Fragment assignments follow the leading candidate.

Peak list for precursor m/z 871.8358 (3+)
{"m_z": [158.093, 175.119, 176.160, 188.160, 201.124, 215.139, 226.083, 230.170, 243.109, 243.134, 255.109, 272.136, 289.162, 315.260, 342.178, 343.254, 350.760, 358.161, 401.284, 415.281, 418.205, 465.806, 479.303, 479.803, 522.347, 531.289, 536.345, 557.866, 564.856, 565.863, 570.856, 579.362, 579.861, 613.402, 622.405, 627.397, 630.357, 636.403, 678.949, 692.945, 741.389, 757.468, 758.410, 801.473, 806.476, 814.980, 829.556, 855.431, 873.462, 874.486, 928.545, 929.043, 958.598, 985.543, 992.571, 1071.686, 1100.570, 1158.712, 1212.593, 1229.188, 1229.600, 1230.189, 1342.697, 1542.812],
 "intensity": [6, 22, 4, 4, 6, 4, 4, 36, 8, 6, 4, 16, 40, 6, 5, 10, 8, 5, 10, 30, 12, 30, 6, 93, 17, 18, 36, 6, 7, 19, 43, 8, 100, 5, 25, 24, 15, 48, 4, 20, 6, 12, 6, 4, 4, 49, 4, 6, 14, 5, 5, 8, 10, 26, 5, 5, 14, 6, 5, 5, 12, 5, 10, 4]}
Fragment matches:
175.119	y1
289.162	y2
418.205	y3
531.289	y4
630.357	y5
758.410	y6
985.543	y8
1100.570	y9
1342.697	y11
1542.812	y13
343.254	b1
350.760	b2++
829.556	b3
415.281	b3++
958.598	b4
479.803	b4++
1071.686	b5
536.345	b5++
1158.712	b6
579.861	b6++
636.403	b7++
692.945	b8++
757.468	b9++
814.980	b10++
928.545	b12++
992.571	b13++
158.093	y1-NH3
272.136	y2-NH3
741.389	y6-NH3
855.431	y7-NH3
1212.593	y10-NH3
570.856	b6-H2O++
627.397	b7-H2O++
315.260	a1
201.124	internal IS
215.139	internal EI-CO
243.109	internal NQ
243.134	internal EI
342.178	internal NQV
358.161	internal LED
230.170	intact tag
929.043	b12++ 13C
Peptide call: (tmt)-LK(tmt)EEISLLEDLNQVIENR
Confidence: secure, 99%
Other candidates: nothing close
Elemental formula: C109[13C]8H199N27[15N]2O37
Mass error: +2.5 ppm
Explained intensity: 80%
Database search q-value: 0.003
Protein's organism: Mus musculus
Cleavage: one end was not made by the enzyme

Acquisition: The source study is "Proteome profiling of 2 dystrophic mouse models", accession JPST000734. The sample comes from Mus musculus. Sample details: strain: C57BL/6 background; material: tibialis anterior muscle; health: mixed: healthy and Duchenne muscular dystrophy models; time: 16 weeks of age; multiplexed genotypes: wild type, mdx, mdx52 (3 mice each); fraction: IEF fraction 33. The digest was prepared with trypsin. Instrument: Q Exactive, HCD.